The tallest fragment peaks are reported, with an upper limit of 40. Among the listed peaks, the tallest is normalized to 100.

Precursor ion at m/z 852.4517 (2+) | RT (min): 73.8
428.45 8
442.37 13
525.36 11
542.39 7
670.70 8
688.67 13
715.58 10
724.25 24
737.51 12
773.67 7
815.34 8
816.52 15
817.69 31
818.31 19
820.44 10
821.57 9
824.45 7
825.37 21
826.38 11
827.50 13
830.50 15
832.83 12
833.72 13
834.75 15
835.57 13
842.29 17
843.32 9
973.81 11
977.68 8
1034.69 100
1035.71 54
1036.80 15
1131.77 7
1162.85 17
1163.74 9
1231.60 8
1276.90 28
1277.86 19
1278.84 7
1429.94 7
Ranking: {"TGVAVNKPAEFTVD[Carbamidomethyl]AK": 0.25, "something unlisted": 0.75}
Fragment annotation: 428.45 b5 | 525.36 b6-NH3 | 542.39 b6 | 670.70 b7 | 688.67 y12(2+) | 724.25 y13(2+) | 737.51 y6 | 773.67 y14(2+) | 1034.69 y9 | 1035.71 y9 M+1 | 1162.85 y10 | 1163.74 y10 M+1 | 1276.90 y11 | 1277.86 y11 M+1 | 1429.94 y13-NH3

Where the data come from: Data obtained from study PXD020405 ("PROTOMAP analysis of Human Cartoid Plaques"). The biological material was derived from Homo sapiens. Experimental condition: material: carotid atherosclerotic plaque tissue; clinical group: carotid atherosclerosis; method: SDS-PAGE in-gel tryptic digest, label-free LC-MS/MS; fraction: gel band 1. Peptides were generated by digestion with trypsin. How were the ions fragmented? By CID. MS2 resolution: low (0.5 m/z tolerance).